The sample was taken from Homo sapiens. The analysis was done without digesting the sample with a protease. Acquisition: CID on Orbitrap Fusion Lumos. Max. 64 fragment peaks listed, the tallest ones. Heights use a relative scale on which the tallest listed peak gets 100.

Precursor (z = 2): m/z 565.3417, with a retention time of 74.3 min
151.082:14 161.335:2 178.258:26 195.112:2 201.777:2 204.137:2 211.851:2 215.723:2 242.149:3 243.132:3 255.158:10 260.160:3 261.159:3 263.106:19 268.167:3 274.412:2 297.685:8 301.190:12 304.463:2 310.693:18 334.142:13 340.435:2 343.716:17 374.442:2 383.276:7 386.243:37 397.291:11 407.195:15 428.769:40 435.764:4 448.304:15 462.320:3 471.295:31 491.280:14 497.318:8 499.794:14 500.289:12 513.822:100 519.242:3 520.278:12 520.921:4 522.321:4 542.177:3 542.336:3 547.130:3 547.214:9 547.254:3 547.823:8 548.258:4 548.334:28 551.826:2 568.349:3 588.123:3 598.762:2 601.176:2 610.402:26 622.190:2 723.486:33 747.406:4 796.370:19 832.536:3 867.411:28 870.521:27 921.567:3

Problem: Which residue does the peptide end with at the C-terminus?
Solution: L/I, leucine or isoleucine.

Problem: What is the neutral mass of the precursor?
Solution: 1128.669 Da, calculated as (m/z − 1.00728) × 2.

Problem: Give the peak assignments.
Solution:
- y2 +QL, 260.160
- y3 +M[+15.9949], 407.195
- y4 +L, 520.278
- y6 +NI, 747.406
- b3 +RLL, 383.276
- b4 +N, 497.318
- b5 +I, 610.402
- b6 +L, 723.486
- b7 +M[+15.9949], 870.521
- b7++, 435.764
- b8++ +Q, 499.794
- y2-H2O, 242.149
- y2-NH3, 243.132
- b8-NH3++, 491.280

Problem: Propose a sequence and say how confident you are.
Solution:
1. RLLNILM[+15.9949]QL (high, 99%)

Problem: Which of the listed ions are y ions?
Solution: y2, y3, y4 and y6.

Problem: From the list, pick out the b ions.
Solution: b3, b4, b5, b6, b7 and b8.